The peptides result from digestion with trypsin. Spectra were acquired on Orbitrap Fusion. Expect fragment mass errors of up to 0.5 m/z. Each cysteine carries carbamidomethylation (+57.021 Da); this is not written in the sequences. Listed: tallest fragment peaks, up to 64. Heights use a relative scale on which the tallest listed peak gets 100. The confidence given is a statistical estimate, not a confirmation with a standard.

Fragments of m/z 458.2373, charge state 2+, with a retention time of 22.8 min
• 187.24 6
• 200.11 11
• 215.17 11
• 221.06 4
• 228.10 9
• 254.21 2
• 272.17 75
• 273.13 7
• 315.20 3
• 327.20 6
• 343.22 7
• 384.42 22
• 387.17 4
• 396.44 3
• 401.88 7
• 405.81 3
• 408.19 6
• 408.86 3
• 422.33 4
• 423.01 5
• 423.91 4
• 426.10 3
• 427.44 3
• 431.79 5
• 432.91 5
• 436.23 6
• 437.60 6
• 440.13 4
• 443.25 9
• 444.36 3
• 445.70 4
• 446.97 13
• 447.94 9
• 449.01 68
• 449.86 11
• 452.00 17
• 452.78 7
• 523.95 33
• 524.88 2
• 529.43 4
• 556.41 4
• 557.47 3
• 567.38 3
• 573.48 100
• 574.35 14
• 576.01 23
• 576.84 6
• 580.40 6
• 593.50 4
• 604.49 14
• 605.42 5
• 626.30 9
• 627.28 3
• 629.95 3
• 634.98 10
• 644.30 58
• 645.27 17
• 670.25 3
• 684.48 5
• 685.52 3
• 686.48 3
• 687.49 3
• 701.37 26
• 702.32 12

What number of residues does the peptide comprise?
A total of 8 residues.

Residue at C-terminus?
Arginine, written R.

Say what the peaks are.
187.24	a2
215.17	b2
272.17	y2 or b3
343.22	b4
387.17	y3
449.01	precursor-H2O++
529.43	b5
573.48	y4
574.35	y4 13C
626.30	b6-H2O or y5-H2O
644.30	y5
645.27	y5 13C
701.37	y6
702.32	y6 13C

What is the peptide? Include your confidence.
{"LTGAWDPR": 0.99}